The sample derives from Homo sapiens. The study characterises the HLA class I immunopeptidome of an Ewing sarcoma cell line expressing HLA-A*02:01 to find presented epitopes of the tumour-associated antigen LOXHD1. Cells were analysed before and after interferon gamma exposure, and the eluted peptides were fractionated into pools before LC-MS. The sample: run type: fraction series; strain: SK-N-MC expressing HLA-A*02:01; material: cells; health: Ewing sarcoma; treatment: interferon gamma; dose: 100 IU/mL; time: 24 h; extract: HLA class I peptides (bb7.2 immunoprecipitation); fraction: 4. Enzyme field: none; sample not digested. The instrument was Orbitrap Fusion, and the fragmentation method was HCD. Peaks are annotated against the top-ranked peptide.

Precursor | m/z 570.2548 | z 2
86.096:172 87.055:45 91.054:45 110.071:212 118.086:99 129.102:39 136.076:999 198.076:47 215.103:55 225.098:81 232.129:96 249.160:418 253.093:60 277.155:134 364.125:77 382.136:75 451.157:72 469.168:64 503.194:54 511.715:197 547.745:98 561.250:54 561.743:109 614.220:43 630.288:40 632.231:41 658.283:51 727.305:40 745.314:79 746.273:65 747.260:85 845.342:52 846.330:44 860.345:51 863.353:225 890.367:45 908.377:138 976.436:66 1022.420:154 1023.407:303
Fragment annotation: 118.086 is y1 +V, 232.129 is y2 +N, 863.353 is y7, 976.436 is y8 +L, 277.155 is b2 +YL, 658.283 is b5 +EDH, 745.314 is b6 +S, 908.377 is b7 +Y, 1022.420 is b8 +N, 511.715 is b8^2, 215.103 is y2-NH3, 845.342 is y7-H2O, 846.330 is y7-NH3, 727.305 is b6-H2O, 890.367 is b7-H2O, 249.160 is a2, 630.288 is a5, 561.250 is p-H2O^2, 561.743 is p-NH3^2, 225.098 is internal HS, 253.093 is internal DH, 364.125 is internal EDH-H2O, 382.136 is internal EDH, 469.168 is internal EDHS, 86.096 is L/I immonium, 87.055 is N immonium, 110.071 is H immonium, 136.076 is Y immonium
Candidate sequences:
  YLEDHSYNV - 0.99
Modified residues: none; Formula: C51H70N12O18; Monoisotopic mass: 1138.4931 Da; Precursor mass error: +1.7 ppm; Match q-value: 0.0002; From protein: Tubulin polyglutamylase TTLL6 (TTLL6, Q8N841); Residues: 341-349; Protein's organism: Homo sapiens; Measured neutral mass: 1138.495 Da